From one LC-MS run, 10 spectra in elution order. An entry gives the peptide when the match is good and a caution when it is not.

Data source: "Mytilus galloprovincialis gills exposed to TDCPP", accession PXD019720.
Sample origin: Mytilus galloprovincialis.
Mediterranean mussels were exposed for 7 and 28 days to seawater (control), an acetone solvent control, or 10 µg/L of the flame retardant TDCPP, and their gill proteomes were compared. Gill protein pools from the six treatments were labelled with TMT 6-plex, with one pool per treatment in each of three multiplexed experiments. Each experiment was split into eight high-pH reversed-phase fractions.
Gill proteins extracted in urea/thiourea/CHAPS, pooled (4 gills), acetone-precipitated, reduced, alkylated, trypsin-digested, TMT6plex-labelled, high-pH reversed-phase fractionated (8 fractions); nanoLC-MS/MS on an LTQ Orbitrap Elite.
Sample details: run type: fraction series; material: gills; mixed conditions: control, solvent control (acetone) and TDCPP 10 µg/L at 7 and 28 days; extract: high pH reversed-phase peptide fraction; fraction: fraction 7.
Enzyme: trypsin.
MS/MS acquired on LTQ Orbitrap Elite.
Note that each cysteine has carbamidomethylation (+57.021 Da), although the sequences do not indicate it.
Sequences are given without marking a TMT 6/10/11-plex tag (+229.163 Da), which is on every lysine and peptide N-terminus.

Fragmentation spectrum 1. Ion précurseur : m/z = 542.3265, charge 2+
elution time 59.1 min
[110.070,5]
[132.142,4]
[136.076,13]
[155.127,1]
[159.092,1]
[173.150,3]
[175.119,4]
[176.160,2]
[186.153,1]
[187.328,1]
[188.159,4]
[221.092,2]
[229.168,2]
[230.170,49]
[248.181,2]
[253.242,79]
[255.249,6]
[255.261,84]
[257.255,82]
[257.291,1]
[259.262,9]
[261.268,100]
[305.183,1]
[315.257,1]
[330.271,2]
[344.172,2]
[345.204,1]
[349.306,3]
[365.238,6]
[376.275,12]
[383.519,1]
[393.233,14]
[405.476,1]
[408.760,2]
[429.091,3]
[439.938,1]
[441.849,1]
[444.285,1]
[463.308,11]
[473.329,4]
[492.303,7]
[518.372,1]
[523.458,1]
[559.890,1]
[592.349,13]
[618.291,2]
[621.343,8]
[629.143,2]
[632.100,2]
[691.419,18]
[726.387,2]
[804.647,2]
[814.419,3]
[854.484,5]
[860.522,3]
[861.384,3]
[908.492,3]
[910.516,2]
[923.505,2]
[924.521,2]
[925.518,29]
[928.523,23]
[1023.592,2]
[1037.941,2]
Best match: no reliable match
Measured neutral mass: 1082.638 Da

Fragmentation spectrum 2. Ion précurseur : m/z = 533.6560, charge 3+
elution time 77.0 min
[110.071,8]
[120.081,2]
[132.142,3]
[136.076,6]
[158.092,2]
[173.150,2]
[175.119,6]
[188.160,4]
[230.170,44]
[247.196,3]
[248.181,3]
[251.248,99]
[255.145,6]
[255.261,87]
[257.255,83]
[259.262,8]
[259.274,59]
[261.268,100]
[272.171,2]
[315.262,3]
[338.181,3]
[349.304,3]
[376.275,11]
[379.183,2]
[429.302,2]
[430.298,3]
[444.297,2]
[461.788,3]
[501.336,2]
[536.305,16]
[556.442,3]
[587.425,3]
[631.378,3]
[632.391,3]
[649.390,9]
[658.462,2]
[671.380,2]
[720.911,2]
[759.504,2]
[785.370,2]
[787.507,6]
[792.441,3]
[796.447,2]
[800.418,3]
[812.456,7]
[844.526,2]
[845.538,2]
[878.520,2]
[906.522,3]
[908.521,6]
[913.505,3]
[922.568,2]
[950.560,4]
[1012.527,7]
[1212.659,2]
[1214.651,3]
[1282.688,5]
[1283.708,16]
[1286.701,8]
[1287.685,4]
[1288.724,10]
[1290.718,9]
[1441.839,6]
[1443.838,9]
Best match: KFTDLCK (prob. 55%)
Measured neutral mass: 1597.946 Da
Marked peaks:
mz,ion
120.081,immonium F
230.170,tag ion
338.181,y6³⁺
376.275,y1
536.305,y2
587.425,b1
631.378,y3-H2O
649.390,y3
922.568,a4
950.560,b4
1012.527,y6

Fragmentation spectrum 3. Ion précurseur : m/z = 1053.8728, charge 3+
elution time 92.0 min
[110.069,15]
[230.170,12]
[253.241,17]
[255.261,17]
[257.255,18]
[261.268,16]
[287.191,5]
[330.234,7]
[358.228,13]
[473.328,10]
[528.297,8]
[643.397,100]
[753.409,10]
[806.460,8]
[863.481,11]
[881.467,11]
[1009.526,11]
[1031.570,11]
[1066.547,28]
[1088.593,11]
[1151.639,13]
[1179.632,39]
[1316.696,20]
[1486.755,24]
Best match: no peptide assigned
Measured neutral mass: 3158.597 Da

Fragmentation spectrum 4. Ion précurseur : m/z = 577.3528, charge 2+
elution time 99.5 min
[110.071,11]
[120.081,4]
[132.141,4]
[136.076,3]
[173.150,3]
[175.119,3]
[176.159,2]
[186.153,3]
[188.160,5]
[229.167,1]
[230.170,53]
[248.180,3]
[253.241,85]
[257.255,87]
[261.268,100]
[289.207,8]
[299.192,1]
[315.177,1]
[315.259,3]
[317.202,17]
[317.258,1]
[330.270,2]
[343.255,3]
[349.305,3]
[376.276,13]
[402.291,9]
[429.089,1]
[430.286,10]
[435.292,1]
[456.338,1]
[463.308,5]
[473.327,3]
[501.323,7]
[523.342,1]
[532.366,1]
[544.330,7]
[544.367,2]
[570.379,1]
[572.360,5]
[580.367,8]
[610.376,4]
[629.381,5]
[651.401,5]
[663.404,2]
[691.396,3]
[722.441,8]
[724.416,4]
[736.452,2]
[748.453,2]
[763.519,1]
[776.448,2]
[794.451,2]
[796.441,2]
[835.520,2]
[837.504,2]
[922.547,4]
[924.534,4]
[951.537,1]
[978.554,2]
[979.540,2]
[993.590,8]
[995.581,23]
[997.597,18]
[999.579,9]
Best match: unassigned
Measured neutral mass: 1152.691 Da

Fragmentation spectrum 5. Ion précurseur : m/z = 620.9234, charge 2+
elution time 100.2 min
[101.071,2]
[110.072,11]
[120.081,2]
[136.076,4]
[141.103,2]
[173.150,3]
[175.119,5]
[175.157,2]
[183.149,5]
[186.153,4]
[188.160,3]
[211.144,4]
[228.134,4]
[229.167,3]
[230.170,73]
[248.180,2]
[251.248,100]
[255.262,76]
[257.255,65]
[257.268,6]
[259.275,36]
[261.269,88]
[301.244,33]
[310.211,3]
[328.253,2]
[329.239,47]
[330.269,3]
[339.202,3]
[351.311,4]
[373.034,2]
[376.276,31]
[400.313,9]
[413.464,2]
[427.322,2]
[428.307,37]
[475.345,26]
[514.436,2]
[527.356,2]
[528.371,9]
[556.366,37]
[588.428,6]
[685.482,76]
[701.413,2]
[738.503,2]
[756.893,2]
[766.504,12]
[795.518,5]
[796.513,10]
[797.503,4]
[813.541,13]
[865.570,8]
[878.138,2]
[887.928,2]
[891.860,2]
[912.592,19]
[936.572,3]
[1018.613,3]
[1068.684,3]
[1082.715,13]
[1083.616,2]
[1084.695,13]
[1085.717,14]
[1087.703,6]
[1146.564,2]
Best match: VVQPIVK (prob. 90%)
Calculated mass: 1239.8320 Da
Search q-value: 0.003
Protein match: Uncharacterized protein (MGAL_10B074874, A0A8B6BQS4)
Measured neutral mass: 1239.832 Da
Marked peaks:
mz,ion
101.071,immonium Q
230.170,tag ion
301.244,a1
310.211,internal PIV
329.239,b1
339.202,internal QPI
376.276,y1
400.313,a2
428.307,b2
475.345,y2
528.371,a3
556.366,b3
588.428,y3
685.482,y4
766.504,b5
796.513,y5-NH3
813.541,y5
865.570,b6

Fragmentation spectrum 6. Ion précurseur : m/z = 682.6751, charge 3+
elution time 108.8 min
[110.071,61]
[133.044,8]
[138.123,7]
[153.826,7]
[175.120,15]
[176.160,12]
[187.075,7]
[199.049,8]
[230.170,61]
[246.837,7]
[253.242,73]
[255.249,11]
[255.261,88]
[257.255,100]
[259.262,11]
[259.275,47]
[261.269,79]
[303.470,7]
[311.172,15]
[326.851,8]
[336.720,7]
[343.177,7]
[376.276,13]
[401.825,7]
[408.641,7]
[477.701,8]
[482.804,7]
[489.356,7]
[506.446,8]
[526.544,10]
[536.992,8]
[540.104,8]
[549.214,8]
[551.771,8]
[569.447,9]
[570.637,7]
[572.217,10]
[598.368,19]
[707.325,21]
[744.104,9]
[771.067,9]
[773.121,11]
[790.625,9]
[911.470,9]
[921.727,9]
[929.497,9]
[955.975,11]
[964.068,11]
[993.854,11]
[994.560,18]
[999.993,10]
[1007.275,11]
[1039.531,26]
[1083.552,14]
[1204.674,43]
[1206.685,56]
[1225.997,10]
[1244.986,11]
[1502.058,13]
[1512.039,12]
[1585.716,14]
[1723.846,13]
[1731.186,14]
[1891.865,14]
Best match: unknown
Measured neutral mass: 2045.003 Da

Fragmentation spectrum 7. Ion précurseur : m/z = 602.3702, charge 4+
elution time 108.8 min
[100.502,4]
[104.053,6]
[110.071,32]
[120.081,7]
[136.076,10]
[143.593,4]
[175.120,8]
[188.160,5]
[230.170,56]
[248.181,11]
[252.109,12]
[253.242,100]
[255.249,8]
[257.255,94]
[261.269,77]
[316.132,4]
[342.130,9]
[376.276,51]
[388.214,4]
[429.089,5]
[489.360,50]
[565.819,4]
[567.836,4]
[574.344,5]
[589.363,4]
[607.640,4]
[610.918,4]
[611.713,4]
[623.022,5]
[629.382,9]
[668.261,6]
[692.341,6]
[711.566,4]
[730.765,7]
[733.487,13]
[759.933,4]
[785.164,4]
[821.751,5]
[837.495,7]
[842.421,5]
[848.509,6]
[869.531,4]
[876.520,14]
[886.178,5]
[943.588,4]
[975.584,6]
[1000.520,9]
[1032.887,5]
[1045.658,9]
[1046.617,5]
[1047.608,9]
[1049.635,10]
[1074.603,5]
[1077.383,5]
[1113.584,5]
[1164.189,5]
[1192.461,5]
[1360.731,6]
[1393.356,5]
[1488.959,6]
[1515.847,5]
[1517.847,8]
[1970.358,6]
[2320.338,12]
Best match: KYKPQPEDMILK (prob. 80%)
Measured neutral mass: 2405.452 Da
Marked peaks:
mz,ion
104.053,immonium M
136.076,immonium Y
230.170,tag ion
376.276,y1
489.360,y2
733.487,y4
837.495,b8²⁺
848.509,y5
1074.603,y7

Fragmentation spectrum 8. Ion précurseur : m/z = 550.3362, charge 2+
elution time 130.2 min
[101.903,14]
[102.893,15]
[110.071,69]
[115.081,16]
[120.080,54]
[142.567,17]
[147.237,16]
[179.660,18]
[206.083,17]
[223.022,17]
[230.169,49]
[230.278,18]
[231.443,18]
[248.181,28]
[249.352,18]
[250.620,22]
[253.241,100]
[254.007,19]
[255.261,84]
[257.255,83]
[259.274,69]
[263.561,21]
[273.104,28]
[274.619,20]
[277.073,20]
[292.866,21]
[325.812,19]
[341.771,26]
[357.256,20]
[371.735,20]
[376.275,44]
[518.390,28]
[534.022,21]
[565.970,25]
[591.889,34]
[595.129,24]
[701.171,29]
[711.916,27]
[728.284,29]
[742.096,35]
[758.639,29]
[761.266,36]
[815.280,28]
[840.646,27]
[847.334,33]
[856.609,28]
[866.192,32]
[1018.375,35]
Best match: unassigned
Measured neutral mass: 1098.658 Da

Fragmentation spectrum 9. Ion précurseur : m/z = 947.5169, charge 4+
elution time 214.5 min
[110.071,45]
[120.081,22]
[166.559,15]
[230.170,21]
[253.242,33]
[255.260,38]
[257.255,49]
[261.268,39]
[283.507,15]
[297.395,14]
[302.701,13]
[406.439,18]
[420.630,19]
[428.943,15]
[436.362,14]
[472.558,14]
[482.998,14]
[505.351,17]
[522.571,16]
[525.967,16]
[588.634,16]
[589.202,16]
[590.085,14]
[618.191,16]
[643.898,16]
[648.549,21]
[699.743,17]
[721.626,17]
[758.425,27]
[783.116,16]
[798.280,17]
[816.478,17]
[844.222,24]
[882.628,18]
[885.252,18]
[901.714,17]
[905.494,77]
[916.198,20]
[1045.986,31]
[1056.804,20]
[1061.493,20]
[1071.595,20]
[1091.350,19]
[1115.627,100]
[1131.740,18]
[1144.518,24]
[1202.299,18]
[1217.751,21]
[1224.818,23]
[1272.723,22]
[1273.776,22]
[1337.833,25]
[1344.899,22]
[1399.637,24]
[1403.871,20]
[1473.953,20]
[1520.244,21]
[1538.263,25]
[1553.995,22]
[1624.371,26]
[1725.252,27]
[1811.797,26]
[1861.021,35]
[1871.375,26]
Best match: TLGEQFPLHWLVWDNNFGELDKELAK (prob. 35%)
Measured neutral mass: 3786.038 Da
Marked peaks:
mz,ion
110.071,immonium H
120.081,immonium F
230.170,tag ion
758.425,b5
905.494,b6
1115.627,b8
1403.871,y8

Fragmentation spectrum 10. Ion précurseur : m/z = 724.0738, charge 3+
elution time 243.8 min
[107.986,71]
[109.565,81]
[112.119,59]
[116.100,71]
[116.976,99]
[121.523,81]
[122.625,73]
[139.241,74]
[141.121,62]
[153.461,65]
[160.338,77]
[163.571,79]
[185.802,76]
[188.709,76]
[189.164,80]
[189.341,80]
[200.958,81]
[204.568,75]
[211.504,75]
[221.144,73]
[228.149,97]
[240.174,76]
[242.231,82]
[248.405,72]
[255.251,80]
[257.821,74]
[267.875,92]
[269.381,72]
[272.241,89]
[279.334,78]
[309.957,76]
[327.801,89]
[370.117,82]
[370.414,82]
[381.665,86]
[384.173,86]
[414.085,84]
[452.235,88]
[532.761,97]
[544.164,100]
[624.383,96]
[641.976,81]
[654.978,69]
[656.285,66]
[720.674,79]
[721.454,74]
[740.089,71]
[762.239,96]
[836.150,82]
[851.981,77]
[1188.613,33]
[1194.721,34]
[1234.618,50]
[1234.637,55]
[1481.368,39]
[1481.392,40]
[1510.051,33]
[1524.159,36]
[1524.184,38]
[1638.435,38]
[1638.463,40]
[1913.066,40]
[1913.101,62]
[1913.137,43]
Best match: not identified
Measured neutral mass: 2169.200 Da